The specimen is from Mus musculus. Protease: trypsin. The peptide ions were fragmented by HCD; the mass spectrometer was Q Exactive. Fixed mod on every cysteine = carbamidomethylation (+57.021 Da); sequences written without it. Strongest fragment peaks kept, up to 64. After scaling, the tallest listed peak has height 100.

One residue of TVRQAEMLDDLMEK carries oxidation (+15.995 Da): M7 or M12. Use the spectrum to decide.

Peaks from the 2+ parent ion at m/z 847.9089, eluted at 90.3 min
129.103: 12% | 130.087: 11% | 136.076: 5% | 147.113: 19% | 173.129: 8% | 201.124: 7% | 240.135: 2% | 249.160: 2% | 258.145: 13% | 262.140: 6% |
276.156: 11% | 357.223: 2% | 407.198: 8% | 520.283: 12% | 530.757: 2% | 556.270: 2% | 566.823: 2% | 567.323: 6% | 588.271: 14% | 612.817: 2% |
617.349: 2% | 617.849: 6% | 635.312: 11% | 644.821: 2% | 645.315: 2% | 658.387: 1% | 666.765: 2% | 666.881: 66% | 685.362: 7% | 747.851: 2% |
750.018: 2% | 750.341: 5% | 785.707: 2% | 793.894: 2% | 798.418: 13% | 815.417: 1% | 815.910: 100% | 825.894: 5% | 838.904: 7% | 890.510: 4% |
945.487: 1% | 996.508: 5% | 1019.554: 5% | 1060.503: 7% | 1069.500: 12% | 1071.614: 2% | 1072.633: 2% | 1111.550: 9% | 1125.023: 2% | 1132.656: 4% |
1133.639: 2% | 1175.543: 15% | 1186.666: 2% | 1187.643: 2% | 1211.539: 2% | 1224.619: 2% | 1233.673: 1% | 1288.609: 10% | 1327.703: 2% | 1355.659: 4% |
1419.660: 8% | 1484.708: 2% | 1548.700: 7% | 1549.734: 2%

TVRQAEM(ox)LDDLMEK, with M7 as the site. Placement on M7 fits y4 at 520.283, b10²⁺ at 588.271 and b10 at 1175.543; placement on M12 does not.

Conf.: 0.99
Annotation: y1-H2O (129.103), y1-NH3 (130.087), y1 (147.113), a2 (173.129), b2 (201.124), y2-H2O (258.145), y2 (276.156), b3 (357.223), y3 (407.198), y4 (520.283), b9²⁺ (530.757), b10²⁺ (588.271), y5 (635.312), b11²⁺ (644.821), b6 (685.362), y12²⁺ (747.851), y6 (750.341), p-CH4SO²⁺ (815.910), p-H2O²⁺ (838.904), b8 (945.487), b9-CH4SO (996.508), b9 (1060.503), b10 (1175.543), b11-CH4SO (1224.619), b11 (1288.609), b12-CH4SO (1355.659), b12 (1419.660), b13-CH4SO (1484.708), b13 (1548.700)